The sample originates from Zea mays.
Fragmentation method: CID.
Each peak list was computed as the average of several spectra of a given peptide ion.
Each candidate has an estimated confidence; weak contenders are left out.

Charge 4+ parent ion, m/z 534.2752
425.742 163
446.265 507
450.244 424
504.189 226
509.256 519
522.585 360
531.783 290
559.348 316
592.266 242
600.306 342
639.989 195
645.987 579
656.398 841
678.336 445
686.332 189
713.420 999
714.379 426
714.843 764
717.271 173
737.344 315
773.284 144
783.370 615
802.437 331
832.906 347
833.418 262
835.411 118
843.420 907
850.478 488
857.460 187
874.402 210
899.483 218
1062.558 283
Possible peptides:
1. TPGTLVHGGDHPDHGPITIGR [0.99]
Modified residues: none | Formula: C92H144N30O29 | Monoisotopic mass: 2133.0715 Da | Matched intensity: 63% | Bonds covered: 13 of 20
Labelled peaks: 446.265 = y4; 559.348 = y5; 656.398 = y6; 713.420 = y7; 850.478 = y8; 425.742 = y8^2; 1062.558 = y10; 531.783 = y10^2; 600.306 = y11^2; 686.332 = y13^2; 714.843 = y14^2; 783.370 = y15^2; 522.585 = y15^3; 832.906 = y16^2; 645.987 = y19^3; 678.336 = y20^3; 833.418 = y16^2 M+1